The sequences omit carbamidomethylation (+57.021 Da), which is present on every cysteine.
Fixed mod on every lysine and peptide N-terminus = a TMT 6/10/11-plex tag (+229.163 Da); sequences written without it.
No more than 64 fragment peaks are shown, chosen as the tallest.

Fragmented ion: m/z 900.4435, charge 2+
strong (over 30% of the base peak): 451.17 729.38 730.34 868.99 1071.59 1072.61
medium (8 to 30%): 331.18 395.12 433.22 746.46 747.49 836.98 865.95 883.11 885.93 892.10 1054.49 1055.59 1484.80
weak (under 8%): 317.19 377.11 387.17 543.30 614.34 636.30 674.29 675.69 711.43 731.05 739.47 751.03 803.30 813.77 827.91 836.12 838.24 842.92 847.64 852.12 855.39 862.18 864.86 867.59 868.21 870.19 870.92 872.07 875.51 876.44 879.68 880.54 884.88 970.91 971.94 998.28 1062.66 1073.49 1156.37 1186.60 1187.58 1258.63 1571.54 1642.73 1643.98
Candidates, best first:
1) SPEADPVEPACGVSR (probable, 90%)
PTMs: only the fixed ones
Elemental formula: C72[13C]4H123N20[15N]O27S
Monoisotopic mass: 1798.8723 Da
Precursor error: +0.1 ppm
Intensity explained: 28%
Bonds covered: 6 of 14
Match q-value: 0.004
From protein: Protein FAM110B (FAM110B, Q8TC76)
Position in protein: 238-252
Species: Homo sapiens
Measured neutral mass: 1798.872 Da
Fragment assignments: [(746.46, "y7"), (875.51, "y8"), (1071.59, "y10"), (1186.60, "y11"), (317.19, "b1"), (543.30, "b3"), (614.34, "b4"), (729.38, "b5"), (1054.49, "b8"), (711.43, "b5-H2O"), (730.34, "b5 iso1")]

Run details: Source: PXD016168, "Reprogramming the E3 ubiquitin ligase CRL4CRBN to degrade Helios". Species of origin: Homo sapiens. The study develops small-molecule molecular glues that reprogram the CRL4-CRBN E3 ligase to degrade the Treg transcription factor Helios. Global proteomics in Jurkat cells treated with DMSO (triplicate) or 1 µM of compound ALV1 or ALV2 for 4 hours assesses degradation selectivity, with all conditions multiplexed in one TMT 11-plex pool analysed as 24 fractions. Experimental condition: run type: fraction series; strain: Jurkat; material: cells; health: T-cell acute lymphoblastic leukemia cell line; time: 4 hours; tmt channels: vehicle (DMSO) x3, ALV1 1 µM, ALV2 1 µM; fraction: 23. Proteolysis: trypsin. Instrument = Orbitrap Fusion Lumos; fragmentation = CID. Fragment masses are of low resolution, good to about 0.5 m/z.